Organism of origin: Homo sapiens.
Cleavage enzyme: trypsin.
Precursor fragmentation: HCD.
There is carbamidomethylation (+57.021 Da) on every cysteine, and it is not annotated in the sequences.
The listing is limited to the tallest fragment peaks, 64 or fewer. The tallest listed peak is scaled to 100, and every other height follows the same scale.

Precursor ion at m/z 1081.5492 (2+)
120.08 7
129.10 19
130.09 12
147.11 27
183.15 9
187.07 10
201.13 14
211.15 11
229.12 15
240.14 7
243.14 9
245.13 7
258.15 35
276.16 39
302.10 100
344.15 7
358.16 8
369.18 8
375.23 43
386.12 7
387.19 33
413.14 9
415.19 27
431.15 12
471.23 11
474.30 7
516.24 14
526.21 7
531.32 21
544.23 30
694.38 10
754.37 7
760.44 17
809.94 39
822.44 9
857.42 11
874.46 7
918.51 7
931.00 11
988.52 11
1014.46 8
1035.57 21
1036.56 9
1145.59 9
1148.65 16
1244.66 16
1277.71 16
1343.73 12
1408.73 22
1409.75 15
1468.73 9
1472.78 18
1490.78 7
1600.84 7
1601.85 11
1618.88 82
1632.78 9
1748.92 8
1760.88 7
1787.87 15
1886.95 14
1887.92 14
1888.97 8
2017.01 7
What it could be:
1) ADDLEPIMELGRGAYGVVEK, secure, 99%
Elemental formula: C94H152N24O32S; Calculated mass: 2161.0725 Da; Error: +5.2 ppm; Explained intensity: 77%; Protein match: Dual specificity mitogen-activated protein kinase kinase 6 (MAP2K6, P52564); Residues: 50-69; Species: Homo sapiens; Neutral mass: 2161.084 Da
Peak assignments:
120.08 7 (none)
129.10 19 (y1-H2O)
130.09 12 (y1-NH3)
147.11 27 (y1)
183.15 9 (int. PI-CO)
187.07 10 (b2)
201.13 14 (int. DL-CO)
211.15 11 (int. PI)
229.12 15 (int. DL)
240.14 7 (none)
243.14 9 (int. LE)
245.13 7 (none)
258.15 35 (y2-H2O)
276.16 39 (y2)
302.10 100 (b3)
344.15 7 (int. DDL)
358.16 8 (int. DLE)
369.18 8 (none)
375.23 43 (y3)
386.12 7 (none)
387.19 33 (a4)
413.14 9 (none)
415.19 27 (b4)
431.15 12 (none)
471.23 11 (int. EPIM)
474.30 7 (y4)
516.24 14 (a5)
526.21 7 (b5-H2O)
531.32 21 (y5)
544.23 30 (b5)
694.38 10 (y6)
754.37 7 (b7)
760.44 17 (none)
809.94 39 (y15++)
822.44 9 (y8)
857.42 11 (none)
874.46 7 (y16++)
918.51 7 (none)
931.00 11 (y17++)
988.52 11 (y18++)
1014.46 8 (b9)
1035.57 21 (y10)
1036.56 9 (none)
1145.59 9 (none)
1148.65 16 (y11)
1244.66 16 (none)
1277.71 16 (y12)
1343.73 12 (none)
1408.73 22 (y13)
1409.75 15 (none)
1468.73 9 (b14)
1472.78 18 (none)
1490.78 7 (none)
1600.84 7 (none)
1601.85 11 (y15-NH3)
1618.88 82 (y15)
1632.78 9 (none)
1748.92 8 (none)
1760.88 7 (none)
1787.87 15 (b17)
1886.95 14 (b18)
1887.92 14 (none)
1888.97 8 (none)
2017.01 7 (none)